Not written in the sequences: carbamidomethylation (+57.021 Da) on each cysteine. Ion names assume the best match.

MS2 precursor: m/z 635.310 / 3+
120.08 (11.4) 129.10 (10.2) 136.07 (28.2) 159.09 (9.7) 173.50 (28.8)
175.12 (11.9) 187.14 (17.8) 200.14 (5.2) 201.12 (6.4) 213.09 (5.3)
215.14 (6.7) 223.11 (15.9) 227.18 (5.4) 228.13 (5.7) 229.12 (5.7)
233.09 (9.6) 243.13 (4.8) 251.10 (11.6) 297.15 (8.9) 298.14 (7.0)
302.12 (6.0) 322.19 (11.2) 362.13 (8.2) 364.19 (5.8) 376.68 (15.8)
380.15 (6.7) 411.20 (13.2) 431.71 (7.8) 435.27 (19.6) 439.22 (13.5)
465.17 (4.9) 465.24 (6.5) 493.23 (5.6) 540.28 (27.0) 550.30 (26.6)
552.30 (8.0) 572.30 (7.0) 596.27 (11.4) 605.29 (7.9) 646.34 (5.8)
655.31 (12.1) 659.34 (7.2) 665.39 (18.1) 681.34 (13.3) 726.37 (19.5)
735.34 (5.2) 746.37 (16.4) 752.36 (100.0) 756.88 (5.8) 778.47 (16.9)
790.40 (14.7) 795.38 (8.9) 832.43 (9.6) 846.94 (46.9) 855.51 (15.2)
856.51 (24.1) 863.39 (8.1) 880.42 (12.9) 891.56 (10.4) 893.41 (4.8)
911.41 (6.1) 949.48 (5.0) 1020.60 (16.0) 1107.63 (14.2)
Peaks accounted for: 175.12 [y1 +R], 439.22 [y3 +TY], 540.28 [y4 +T], 655.31 [y5 +D], 752.36 [y6 +P], 376.68 [y6^2], 880.42 [y7 +Q], 233.09 [b2 +MT], 596.27 [b5 +SYI], 911.41 [b8 +IDS], 735.34 [y6-NH3], 863.39 [y7-NH3], 431.71 [y7-H2O^2], 302.12 [b3-H2O], 465.17 [b4-H2O], 893.41 [b8-H2O], 364.19 [internal-SYI], 465.24 [internal-TSYI], 136.07 [imm. Y]
Suggested sequence: MTSYIIDSLQPDTTYR
Confidence: 0.99
Runners-up: none
Chemical formula: C83H130N20O29S
Matched intensity: 35%
Backbone bonds with an ion: 9 of 15
Source protein: Fibronectin type-III domain-containing protein 3A (Fndc3a, Q8BX90)
Residues whose order the peaks leave open: M1-T2, S3-I5, I6-S8, T14-Y15

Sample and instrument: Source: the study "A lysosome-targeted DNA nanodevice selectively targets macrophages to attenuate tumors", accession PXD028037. The biological source of the sample is Mus musculus. Cleavage enzyme: trypsin. Acquisition details: instrument Orbitrap Fusion Lumos, fragmentation HCD.